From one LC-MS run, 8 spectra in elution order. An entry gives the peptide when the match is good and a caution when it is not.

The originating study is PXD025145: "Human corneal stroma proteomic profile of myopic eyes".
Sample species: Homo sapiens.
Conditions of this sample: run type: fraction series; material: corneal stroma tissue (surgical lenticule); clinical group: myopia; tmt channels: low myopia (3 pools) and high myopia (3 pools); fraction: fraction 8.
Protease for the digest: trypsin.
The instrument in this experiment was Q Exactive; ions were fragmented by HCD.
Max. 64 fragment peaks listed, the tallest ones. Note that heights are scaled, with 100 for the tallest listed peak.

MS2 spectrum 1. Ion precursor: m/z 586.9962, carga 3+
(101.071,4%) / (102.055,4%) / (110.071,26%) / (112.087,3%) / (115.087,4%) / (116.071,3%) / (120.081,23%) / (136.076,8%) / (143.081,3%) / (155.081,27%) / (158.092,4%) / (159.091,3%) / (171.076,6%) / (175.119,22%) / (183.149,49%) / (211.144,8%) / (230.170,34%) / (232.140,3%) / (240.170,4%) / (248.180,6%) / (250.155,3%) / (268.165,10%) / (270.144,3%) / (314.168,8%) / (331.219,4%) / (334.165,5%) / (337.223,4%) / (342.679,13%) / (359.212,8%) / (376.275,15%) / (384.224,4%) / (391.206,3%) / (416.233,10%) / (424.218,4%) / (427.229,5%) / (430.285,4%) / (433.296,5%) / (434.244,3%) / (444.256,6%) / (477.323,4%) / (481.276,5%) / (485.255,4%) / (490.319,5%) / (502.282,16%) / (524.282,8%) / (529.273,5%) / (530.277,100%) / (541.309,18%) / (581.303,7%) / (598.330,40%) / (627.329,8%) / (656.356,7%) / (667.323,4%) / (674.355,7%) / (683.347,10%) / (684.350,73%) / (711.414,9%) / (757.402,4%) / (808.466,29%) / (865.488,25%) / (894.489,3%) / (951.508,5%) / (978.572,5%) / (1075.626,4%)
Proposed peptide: (tmt)-EGNPGPLGPIGPP(ox)GVR
Certainty: favoured
Other contenders: none in contention
Explained peaks: y1 = 175.12 | y4 = 444.26 | y5 = 541.31 | y6 = 598.33 | y7 = 711.41 | y8 = 808.47 | y9 = 865.49 | y10 = 978.57 | y11 = 1075.63 | b1 = 359.21 | b2 = 416.23 | b3 = 530.28 | b4 = 627.33 | b5 = 684.35 | b7 = 894.49 | b8 = 951.51 | y1-NH3 = 158.09 | y4-NH3 = 427.23 | y5-NH3 = 524.28 | y6-NH3 = 581.30 | y10-NH3++ = 481.28 | b5-NH3 = 667.32 | a1 = 331.22 | a3 = 502.28 | a5 = 656.36 | int. P(ox)G-CO = 143.08 | int. PG = 155.08 | int. P(ox)G = 171.08 | int. PL-CO = 183.15 | int. PL = 211.14 | int. GPL = 268.17 | int. P(ox)GV = 270.14 | E immonium = 102.06 | R-NH3 immonium = 112.09 | intact tag = 230.17

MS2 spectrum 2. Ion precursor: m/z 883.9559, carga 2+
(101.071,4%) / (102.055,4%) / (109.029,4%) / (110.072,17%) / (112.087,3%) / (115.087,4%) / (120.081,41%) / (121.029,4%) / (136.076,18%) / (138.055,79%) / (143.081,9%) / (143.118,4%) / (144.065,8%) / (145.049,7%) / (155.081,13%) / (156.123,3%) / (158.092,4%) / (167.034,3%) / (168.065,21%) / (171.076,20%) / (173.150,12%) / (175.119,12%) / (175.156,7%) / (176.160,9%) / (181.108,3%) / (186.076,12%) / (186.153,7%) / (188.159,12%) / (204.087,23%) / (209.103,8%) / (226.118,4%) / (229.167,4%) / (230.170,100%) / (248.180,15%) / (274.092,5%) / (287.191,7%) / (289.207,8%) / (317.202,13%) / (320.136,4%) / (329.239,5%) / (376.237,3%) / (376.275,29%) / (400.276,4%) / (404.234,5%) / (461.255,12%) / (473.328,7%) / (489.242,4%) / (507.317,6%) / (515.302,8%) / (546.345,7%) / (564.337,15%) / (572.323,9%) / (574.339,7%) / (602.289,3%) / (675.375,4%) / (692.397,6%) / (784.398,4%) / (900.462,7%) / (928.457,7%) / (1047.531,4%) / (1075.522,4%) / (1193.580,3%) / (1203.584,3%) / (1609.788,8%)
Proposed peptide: (tmt)-SSGIEN(-nh3)GAFQGMK(tmt)
Certainty: outside chance
Other contenders: none in contention
Explained peaks: y1 = 376.28 | y2 = 507.32 | y3 = 564.34 | y4 = 692.40 | y9 = 1193.58 | b1 = 317.20 | b2 = 404.23 | b3 = 461.26 | b4 = 574.34 | b8 = 928.46 | b9 = 1075.52 | b10 = 1203.58 | y4-NH3 = 675.38 | a1 = 289.21 | a2 = 376.24 | a4 = 546.35 | a8 = 900.46 | a9 = 1047.53 | Q immonium = 101.07 | E immonium = 102.06 | F immonium = 120.08 | intact tag = 230.17

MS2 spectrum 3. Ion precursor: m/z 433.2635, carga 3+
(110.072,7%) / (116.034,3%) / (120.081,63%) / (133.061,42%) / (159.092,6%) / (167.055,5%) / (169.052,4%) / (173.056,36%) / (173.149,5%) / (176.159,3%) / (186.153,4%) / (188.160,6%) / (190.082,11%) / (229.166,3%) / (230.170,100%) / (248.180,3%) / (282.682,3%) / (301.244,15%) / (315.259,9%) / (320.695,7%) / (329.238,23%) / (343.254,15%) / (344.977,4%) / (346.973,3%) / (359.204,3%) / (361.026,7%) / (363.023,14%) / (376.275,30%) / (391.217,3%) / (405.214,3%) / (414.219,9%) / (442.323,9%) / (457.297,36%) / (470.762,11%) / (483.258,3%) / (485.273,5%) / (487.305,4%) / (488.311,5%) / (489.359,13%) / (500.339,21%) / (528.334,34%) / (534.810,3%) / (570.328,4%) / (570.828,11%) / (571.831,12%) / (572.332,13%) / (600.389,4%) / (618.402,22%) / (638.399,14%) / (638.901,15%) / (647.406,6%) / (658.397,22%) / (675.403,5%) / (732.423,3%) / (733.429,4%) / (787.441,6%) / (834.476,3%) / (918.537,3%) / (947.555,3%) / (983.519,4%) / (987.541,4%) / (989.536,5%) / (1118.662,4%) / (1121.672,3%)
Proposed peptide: (tmt)-VLTDELK(tmt) and a sodium ion in place of a proton (+21.982 Da), position not fixed by the fragments
Certainty: probable
Other contenders: none in contention
From protein: Transforming growth factor-beta-induced protein ig-h3 (TGFBI, Q15582)
Explained peaks: y1 = 376.28 | y2 = 489.36 | y3++ = 320.70 | y6++ = 485.27 | b1 = 329.24 | b2 = 442.32 | b4 = 658.40 | a1 = 301.24 | intact tag = 230.17

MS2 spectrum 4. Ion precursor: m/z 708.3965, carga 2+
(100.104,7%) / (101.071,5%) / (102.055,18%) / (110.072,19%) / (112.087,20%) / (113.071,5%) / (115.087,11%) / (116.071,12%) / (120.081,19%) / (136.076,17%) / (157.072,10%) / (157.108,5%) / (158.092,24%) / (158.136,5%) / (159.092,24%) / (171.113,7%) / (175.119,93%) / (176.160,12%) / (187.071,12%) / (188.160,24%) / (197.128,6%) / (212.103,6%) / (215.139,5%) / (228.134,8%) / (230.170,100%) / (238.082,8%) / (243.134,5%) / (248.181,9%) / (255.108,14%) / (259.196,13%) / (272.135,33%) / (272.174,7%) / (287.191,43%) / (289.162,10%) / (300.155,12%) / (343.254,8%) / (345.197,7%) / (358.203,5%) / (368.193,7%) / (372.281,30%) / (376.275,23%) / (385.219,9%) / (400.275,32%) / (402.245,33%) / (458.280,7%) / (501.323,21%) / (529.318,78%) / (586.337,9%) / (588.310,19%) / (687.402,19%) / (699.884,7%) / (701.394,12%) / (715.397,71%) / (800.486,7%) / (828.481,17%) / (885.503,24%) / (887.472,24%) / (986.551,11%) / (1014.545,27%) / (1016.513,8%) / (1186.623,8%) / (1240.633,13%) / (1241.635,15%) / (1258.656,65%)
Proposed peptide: (tmt)-IEGWLSVP(ox)NR
Certainty: uncertain
Other contenders: (tmt)-IGEWLSVP(ox)NR - outside chance
Explained peaks for the first candidate: y1 = 175.12 | y2 = 289.16 | y5 = 588.31 | y6 = 701.39 | y7 = 887.47 | b1 = 343.25 | b3 = 529.32 | b4 = 715.40 | b5 = 828.48 | y1-H2O = 157.11 | y1-NH3 = 158.09 | y2-NH3 = 272.14 | a3 = 501.32 | a4 = 687.40 | a5 = 800.49 | prec-NH3++ = 699.88 | int. SVP(ox) = 300.16 | E immonium = 102.06 | R-NH3 immonium = 112.09 | W immonium = 159.09 | intact tag = 230.17

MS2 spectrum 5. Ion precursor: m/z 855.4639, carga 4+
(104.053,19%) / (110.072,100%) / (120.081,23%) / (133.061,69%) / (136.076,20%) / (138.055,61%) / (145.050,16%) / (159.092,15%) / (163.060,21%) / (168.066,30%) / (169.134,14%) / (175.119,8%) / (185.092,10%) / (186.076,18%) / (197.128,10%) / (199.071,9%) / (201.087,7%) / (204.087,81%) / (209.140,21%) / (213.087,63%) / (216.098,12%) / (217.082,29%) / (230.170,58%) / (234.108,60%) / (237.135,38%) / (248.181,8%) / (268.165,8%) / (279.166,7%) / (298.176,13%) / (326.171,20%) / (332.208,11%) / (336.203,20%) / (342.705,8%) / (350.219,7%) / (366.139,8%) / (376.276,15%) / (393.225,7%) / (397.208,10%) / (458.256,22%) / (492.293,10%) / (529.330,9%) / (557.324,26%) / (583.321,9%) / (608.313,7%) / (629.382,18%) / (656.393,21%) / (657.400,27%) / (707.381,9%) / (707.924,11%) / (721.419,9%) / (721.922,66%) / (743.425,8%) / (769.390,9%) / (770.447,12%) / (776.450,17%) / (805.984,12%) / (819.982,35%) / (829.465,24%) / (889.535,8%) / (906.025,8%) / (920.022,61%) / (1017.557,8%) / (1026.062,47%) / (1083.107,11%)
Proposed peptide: (tmt)-NNVVSVNK(tmt)EPVAEPDIMATNGVVHVITN
Certainty: probable
Other contenders: none in contention
Mods: a TMT 6/10/11-plex tag on the N-terminus and a TMT 6/10/11-plex tag on K8
From protein: Transforming growth factor-beta-induced protein ig-h3 (TGFBI, Q15582)
Explained peaks: y1 = 133.06 | y2 = 234.11 | y5 = 583.32 | b2 = 458.26 | b3 = 557.32 | b4 = 656.39 | b5 = 743.43 | b8++ = 657.40 | b9++ = 721.92 | b10++ = 770.45 | b11++ = 819.98 | b13++ = 920.02 | b15++ = 1026.06 | y2-H2O = 216.10 | y2-NH3 = 217.08 | b15-NH3++ = 1017.56 | a3 = 529.33 | int. PV-CO = 169.13 | int. PD-CO = 185.09 | int. PV = 197.13 | int. AE = 201.09 | int. VH-CO = 209.14 | int. PD = 213.09 | int. VH = 237.14 | int. PVA = 268.17 | int. EPV = 326.17 | int. VVH = 336.20 | int. HVI = 350.22 | int. GVVH = 393.23 | int. EPVA = 397.21 | M immonium = 104.05 | H immonium = 110.07 | intact tag = 230.17

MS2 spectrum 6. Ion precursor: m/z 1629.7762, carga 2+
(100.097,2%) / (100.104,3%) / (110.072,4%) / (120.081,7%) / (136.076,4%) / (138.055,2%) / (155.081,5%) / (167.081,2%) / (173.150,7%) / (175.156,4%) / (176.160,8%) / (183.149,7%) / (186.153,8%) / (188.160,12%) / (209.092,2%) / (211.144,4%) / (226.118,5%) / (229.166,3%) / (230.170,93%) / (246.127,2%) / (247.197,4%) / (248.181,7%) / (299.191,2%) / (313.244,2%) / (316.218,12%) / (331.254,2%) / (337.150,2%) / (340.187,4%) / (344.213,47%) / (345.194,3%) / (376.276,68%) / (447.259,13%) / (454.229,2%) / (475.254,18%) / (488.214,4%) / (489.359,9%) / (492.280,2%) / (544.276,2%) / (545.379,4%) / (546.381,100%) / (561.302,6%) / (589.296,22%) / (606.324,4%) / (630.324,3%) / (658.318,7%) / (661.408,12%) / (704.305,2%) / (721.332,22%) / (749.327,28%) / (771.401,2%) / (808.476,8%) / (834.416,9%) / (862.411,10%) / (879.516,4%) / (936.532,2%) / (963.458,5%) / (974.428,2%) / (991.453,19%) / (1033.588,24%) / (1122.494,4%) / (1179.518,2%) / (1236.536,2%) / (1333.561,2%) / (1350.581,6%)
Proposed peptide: (tmt)-NMNC(cam)IEMGGNPLENSGFEPGAFDGLK(tmt) with an M+2 precursor
Certainty: favoured
Other contenders: (tmt)-NMNC(cam)IEMGGNPLEN(deam)SGFEPGAFDGLK(tmt) with an M+1 precursor - outside chance
From protein: Biglycan (BGN, P21810)
Explained peaks for the first candidate: y1 = 376.28 | y2 = 489.36 | y3 = 546.38 | y4 = 661.41 | y5 = 808.48 | y6 = 879.52 | y7 = 936.53 | y8 = 1033.59 | b1 = 344.21 | b2 = 475.25 | b3 = 589.30 | b4 = 749.33 | b5 = 862.41 | b6 = 991.45 | b7 = 1122.49 | b8 = 1179.52 | b9 = 1236.54 | b10 = 1350.58 | b6-NH3 = 974.43 | b10-NH3 = 1333.56 | a1 = 316.22 | a2 = 447.26 | a3 = 561.30 | a4 = 721.33 | a5 = 834.42 | a6 = 963.46 | int. PG = 155.08 | int. PL-CO = 183.15 | int. PL = 211.14 | int. PGA = 226.12 | int. PLE = 340.19 | int. NPLE = 454.23 | int. PGAFD = 488.21 | F immonium = 120.08 | intact tag = 230.17

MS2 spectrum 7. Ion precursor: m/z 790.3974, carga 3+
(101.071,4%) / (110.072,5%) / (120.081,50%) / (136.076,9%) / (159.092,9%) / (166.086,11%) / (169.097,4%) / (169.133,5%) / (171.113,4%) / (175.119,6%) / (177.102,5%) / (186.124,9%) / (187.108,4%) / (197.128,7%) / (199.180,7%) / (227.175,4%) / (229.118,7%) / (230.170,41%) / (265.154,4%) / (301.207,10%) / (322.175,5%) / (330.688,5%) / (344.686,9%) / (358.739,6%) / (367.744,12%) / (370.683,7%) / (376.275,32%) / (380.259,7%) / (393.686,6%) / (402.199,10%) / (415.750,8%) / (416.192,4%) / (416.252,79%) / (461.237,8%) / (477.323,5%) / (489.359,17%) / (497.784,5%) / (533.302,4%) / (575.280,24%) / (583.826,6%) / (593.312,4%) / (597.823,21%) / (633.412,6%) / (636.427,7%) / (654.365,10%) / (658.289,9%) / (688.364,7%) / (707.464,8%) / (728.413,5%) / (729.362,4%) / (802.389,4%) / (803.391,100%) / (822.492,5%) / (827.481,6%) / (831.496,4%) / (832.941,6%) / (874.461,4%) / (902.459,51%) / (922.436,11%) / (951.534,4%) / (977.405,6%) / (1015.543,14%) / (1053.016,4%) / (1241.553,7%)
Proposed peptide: (tmt)-AC(cam)NLDVILGFDGSRDQNVF
Certainty: secure
Other contenders: none in contention
Mods: a TMT 6/10/11-plex tag on the N-terminus and carbamidomethylation on C2
From protein: Collagen alpha-3(VI) chain (COL6A3, P12111)
Explained peaks: y1 = 166.09 | y2 = 265.15 | y8 = 922.44 | y11 = 1241.55 | b1 = 301.21 | b2 = 461.24 | b3 = 575.28 | b4 = 688.36 | b5 = 803.39 | b6 = 902.46 | b7 = 1015.54 | b17++ = 1053.02 | a6 = 874.46 | Q immonium = 101.07 | F immonium = 120.08 | intact tag = 230.17

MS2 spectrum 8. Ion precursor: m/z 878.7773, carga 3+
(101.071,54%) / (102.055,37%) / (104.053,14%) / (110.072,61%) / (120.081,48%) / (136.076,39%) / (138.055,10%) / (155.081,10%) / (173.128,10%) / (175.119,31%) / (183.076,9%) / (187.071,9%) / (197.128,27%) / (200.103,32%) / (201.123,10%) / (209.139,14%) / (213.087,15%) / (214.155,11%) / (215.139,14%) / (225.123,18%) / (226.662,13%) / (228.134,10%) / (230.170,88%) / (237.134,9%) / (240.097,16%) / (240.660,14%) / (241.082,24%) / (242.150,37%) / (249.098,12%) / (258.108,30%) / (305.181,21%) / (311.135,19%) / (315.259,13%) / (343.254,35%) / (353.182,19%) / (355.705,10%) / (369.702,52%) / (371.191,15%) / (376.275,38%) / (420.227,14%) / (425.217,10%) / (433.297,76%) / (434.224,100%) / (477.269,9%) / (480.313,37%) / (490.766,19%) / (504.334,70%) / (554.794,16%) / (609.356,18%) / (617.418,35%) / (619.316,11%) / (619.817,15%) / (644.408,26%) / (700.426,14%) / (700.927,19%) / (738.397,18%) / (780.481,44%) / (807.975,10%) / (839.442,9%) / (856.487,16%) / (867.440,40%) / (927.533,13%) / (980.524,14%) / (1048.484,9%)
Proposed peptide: (tmt)-IM(ox)N(deam)GEADAMSLDGGFVYIAGK(tmt)
Certainty: favoured
Other contenders: (tmt)-IMN(deam)GEADAM(ox)SLDGGFVYIAGK(tmt) - outside chance
Explained peaks for the first candidate: y1 = 376.28 | y2 = 433.30 | y3 = 504.33 | y4 = 617.42 | y5 = 780.48 | b1 = 343.25 | b8 = 1048.48 | a1 = 315.26 | int. GEA-H2O = 240.10 | int. IAG = 242.15 | int. GEA = 258.11 | E immonium = 102.06 | M immonium = 104.05 | F immonium = 120.08 | Y immonium = 136.08 | intact tag = 230.17